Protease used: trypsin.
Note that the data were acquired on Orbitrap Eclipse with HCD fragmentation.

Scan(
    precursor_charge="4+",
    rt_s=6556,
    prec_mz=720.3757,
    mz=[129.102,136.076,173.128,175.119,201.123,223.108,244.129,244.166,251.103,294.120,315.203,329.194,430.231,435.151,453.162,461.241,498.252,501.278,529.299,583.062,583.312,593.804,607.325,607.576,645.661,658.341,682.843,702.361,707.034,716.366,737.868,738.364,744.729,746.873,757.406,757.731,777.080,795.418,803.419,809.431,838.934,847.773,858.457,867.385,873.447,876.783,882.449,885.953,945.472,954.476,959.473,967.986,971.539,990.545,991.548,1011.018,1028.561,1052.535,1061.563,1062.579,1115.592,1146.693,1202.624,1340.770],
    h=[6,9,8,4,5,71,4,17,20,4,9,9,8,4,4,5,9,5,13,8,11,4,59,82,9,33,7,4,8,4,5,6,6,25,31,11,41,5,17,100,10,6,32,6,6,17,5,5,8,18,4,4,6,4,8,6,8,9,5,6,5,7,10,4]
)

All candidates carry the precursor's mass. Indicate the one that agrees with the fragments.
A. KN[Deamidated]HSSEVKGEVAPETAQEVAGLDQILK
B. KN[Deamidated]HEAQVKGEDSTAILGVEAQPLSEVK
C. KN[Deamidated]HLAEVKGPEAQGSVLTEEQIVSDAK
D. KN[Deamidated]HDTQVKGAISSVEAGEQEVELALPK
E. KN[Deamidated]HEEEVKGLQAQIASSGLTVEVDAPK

E, namely KN[Deamidated]HEEEVKGLQAQIASSGLTVEVDAPK.

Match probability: 95%
What each peak is: y6 658.341, y8 858.457, y7 757.406, b13²⁺ 746.873, b18²⁺ 954.476, b14²⁺ 803.419, y2 244.166, y5 529.299, b15²⁺ 838.934, y12 1202.624, y3 315.203, b20-H2O²⁺ 1052.535, y10 1028.561, y4 430.231, b18-H2O²⁺ 945.472, b12²⁺ 682.843, y1-H2O 129.102, b19²⁺ 1011.018, b7 867.385, b16-H2O²⁺ 873.447, y9 971.539, b13-NH3²⁺ 738.364, b16²⁺ 882.449, b13-H2O²⁺ 737.868, y11 1115.592, b2 244.129